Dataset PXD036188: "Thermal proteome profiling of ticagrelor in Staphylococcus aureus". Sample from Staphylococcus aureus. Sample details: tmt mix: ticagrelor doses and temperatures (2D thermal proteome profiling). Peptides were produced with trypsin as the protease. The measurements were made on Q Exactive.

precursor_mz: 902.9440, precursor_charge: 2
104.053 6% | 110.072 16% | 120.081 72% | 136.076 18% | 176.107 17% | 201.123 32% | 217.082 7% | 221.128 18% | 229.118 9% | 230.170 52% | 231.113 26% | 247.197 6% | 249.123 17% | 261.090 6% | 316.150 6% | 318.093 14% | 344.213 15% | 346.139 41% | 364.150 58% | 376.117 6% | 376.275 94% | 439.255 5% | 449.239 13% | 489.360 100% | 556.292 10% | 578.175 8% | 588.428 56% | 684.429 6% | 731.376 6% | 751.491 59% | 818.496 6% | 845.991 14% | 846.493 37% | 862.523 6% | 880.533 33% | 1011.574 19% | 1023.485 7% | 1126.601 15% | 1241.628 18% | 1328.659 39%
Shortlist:
- FTDISDDMEYVLK(+229.16)	99%
Theoretical neutral mass: 1803.8804 Da
Error: -3.8 ppm
Share of listed intensity explained: 83%
Cleavages seen: 11 of 12
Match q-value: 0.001
Order not shown by the fragments: F1-T2
Matched peaks: 104.053 Imm-M; 120.081 Imm-F; 136.076 Imm-Y; 201.123 IS internal; 217.082 TD internal; 221.128 a2; 229.118 DI internal; 230.170 cleaved tag; 231.113 b2-H2O; 249.123 b2; 261.090 ME internal; 316.150 DIS internal; 318.093 SDD internal; 346.139 b3-H2O; 364.150 b3; 376.117 DME internal; 376.275 y1; 489.360 y2; 588.428 y3; 751.491 y4; 862.523 y5-H2O; 880.533 y5; 1011.574 y6; 1126.601 y7; 1241.628 y8; 1328.659 y9